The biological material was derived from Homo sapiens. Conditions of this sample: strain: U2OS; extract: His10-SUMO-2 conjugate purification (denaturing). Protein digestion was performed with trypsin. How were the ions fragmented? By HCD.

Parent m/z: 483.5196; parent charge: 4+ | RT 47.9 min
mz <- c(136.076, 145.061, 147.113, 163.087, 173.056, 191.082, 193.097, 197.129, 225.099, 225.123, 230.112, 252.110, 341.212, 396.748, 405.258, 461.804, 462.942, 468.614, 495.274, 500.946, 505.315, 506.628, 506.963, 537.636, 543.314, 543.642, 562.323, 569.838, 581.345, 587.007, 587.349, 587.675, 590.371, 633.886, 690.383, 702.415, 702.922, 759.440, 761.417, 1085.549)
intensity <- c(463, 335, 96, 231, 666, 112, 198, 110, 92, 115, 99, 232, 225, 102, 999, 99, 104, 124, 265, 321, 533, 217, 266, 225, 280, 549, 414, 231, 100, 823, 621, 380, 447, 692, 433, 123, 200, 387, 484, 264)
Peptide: [Carbamyl]-ELQNHSGLSIPVPRGRK 0.99
Precursor error: -0.2 ppm | Matched intensity: 52% | Organism: Homo sapiens | Measured neutral mass: 1930.049 Da | Residues whose order the peaks leave open: L2-Q3, G7-L8, P11-R16
What each peak is: y1 (147.113), y7^2+ (405.258), y8^2+ (461.804), y9^2+ (505.315), y11^2+ (590.371), y12^2+ (633.886), y13^2+ (702.415), y13^3+ (468.614), y14^2+ (759.440), y14^3+ (506.628), y16^3+ (587.007), b1 (173.056), y7-17^2+ (396.748), a1 (145.061), int. PV (197.129), int. HS (225.099), int. NH (252.110), y14^3+ isotope (506.963), y13^2+ isotope (702.922)